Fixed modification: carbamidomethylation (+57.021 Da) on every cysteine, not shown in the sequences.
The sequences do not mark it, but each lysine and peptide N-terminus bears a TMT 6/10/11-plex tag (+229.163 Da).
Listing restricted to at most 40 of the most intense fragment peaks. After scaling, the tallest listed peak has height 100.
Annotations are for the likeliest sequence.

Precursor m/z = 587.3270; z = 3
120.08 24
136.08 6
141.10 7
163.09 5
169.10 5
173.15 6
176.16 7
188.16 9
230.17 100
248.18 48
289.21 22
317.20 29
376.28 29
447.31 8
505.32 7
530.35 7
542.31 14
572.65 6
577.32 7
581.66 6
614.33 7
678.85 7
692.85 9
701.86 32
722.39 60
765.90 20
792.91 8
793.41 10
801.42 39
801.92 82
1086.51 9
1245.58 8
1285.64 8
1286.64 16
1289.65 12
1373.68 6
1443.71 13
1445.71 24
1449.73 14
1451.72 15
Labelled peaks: none
Match: not identified

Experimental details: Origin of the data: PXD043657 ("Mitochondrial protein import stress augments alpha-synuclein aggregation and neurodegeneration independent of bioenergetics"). Sampled organism(s): Mus musculus. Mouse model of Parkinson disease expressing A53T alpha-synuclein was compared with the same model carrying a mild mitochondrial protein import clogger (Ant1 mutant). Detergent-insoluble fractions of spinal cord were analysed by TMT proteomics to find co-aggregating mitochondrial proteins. Sample conditions: material: spinal cord, Triton X-100 insoluble fraction; extract: 0.5% Triton X-100 insoluble fraction. Enzyme used for proteolysis: trypsin. Spectra from Orbitrap Fusion Lumos.